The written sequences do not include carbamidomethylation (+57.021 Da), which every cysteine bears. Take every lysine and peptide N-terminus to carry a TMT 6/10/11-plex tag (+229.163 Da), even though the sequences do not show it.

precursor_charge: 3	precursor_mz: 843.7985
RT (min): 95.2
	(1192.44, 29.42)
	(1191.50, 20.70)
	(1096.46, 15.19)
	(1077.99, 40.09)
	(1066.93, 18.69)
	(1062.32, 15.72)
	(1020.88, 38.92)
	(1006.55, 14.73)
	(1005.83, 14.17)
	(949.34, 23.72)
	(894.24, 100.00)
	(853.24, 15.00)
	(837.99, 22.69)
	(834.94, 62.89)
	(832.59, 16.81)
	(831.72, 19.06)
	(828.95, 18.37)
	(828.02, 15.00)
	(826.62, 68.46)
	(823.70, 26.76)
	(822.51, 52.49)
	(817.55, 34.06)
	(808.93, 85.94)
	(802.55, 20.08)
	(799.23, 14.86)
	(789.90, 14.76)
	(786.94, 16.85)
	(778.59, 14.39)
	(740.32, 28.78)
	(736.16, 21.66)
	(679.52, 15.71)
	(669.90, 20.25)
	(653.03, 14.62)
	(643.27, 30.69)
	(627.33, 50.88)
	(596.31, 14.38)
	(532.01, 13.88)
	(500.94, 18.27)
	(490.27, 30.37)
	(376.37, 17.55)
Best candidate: WLYEQIEIEGGEIIHNK
Chance of being right: 99%
PTMs: only the fixed ones; Error: +2.2 ppm; Bonds covered: 10 of 16; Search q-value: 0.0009; From protein: ARL14 effector protein (Arl14ep, Q8BIX3); Position in protein: 240-256; Protein's organism: Mus musculus; Precursor neutral mass: 2528.374 Da; Order not shown by the fragments: W1-Q5, G10-E12
Peak labels:
376.37  y1
490.27  y2
627.33  y3
653.03  b8++
669.90  y10++
740.32  y4
837.99  prec-H2O+++
853.24  y5
949.34  b5
1020.88  b15++
1062.32  b6
1077.99  b16++
1096.46  y8
1191.50  b7

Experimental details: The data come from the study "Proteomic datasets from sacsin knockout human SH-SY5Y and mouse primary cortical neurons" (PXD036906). The specimen is from Mus musculus. The protein sample was treated with trypsin for digestion. Tandem mass spectra were obtained by CID. MS2 resolution: low (0.5 m/z tolerance).